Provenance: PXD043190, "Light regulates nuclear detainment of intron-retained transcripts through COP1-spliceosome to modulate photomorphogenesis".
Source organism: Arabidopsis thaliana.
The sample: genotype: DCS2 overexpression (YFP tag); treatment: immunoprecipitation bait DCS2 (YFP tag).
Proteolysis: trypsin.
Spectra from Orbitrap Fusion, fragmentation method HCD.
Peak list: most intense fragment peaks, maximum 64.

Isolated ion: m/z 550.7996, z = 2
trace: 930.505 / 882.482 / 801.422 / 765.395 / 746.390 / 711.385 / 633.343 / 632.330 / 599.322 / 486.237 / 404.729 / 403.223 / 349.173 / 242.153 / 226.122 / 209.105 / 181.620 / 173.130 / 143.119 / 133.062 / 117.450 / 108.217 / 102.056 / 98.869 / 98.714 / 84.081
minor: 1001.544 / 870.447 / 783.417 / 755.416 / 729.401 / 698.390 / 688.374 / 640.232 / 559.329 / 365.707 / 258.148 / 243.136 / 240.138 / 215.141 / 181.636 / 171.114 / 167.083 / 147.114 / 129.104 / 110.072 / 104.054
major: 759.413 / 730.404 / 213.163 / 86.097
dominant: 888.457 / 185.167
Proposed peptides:
1) VLEAERPSIS (99%)
Formula: C47H81N13O17 | Precursor error: -2.4 ppm | Bonds covered: 7 of 9 | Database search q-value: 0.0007 | Specificity: one end was not made by the enzyme | Residues the ladder does not order: P7-S8, I9-S10
Peak annotations:
  403.223 y4
  559.329 y5
  688.374 y6
  759.413 y7
  888.457 y8
  1001.544 y9
  213.163 b2
  698.390 b6
  882.482 b8
  870.447 y8-H2O
  185.167 a2
  215.141 int(LE-CO)
  243.136 int(LE)
  486.237 int(EAER)
  86.097 imm(L/I)
  102.056 imm(E)